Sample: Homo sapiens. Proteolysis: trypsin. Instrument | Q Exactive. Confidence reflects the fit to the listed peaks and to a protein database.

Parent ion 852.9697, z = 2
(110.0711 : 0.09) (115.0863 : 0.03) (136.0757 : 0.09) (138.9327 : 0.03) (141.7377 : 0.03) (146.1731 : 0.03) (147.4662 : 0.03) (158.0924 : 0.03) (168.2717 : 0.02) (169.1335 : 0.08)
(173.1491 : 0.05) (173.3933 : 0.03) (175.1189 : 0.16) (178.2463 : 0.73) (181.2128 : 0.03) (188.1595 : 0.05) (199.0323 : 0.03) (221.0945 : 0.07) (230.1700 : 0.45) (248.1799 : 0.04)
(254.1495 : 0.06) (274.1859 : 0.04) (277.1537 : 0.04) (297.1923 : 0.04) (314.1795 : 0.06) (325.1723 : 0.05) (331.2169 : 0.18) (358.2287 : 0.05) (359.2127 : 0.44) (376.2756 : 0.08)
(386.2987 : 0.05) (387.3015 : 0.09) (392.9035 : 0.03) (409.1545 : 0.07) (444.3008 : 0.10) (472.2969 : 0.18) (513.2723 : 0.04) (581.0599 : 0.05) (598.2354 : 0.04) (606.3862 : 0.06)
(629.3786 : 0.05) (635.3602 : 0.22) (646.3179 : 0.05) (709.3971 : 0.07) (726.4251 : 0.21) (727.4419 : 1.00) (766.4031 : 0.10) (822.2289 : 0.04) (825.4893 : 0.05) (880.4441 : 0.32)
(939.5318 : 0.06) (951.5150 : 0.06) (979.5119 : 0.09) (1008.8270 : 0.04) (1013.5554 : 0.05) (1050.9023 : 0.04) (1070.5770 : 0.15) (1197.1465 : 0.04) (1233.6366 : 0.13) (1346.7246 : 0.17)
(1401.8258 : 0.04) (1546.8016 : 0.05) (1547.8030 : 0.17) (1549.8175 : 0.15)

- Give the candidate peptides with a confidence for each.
  1. [TMT6plex]-EIYMNVPVGAAGVR [confident]

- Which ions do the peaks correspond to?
  imm. Y = 136.0757, y1-NH3 = 158.0924, y1 = 175.1189, intact tag = 230.1700, PVG internal = 254.1495, y2 = 274.1859, IY internal = 277.1537, y3-NH3 = 314.1795, a1 = 331.2169, b1 = 359.2127, YMN internal = 409.1545, a2 = 444.3008, b2 = 472.2969, y6-NH3 = 513.2723, y7 = 629.3786, b3 = 635.3602, y8-NH3 = 709.3971, y8 = 726.4251, b4 = 766.4031, y9 = 825.4893, b5 = 880.4441, y10 = 939.5318, a6 = 951.5150, b6 = 979.5119, y11 = 1070.5770, y12 = 1233.6366, y13 = 1346.7246

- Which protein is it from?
  APOBEC1 complementation factor (A1CF, Q9NQ94), residues 381 to 394.

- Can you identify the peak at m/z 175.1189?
  The signal at m/z 175.1189 is annotated y1: the last residue (R), charge 1+.

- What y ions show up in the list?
  y1, y2, y7, y8, y9, y10, y11, y12 and y13.

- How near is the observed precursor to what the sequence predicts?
  Referenced to the computed m/z of 852.9689, the error is +1.0 ppm.